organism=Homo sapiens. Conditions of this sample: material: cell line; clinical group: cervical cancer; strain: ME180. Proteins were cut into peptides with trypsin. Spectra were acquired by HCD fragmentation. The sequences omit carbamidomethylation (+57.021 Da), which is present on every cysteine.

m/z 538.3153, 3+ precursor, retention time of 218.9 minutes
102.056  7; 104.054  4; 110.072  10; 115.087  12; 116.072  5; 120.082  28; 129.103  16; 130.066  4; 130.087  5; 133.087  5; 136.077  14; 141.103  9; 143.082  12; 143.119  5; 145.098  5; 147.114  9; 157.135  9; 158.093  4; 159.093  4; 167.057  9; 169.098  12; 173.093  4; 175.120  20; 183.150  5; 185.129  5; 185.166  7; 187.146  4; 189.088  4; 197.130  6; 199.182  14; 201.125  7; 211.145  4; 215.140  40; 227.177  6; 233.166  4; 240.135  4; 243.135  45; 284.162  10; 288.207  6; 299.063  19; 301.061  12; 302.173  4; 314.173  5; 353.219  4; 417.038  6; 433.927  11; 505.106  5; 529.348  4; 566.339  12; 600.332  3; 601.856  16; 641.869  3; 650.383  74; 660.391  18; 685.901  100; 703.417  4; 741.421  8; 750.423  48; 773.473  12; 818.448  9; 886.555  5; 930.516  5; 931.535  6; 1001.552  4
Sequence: IEAPALAFLRENLR 99%
Mods: none
Backbone bonds with an ion: 7 of 13
Protein match: Volume-regulated anion channel subunit LRRC8A (LRRC8A, Q8IWT6)
Position in protein: 483-496
Assignments:
mz,ion
175.120,y1+
288.207,y2+
566.339,y9++
601.856,y10++
650.383,y11++
433.927,y11+++
685.901,y12++
750.423,y13++
243.135,b2+
314.173,b3+
158.093,y1-NH3+
930.516,y7-NH3+
1001.552,y8-NH3+
641.869,y11-NH3++
741.421,y13-H2O++
215.140,a2+
141.103,int. AP-CO
157.135,int. AL-CO
169.098,int. AP
185.129,int. AL
240.135,int. APA
353.219,int. APAL
102.056,immonium E
120.082,immonium F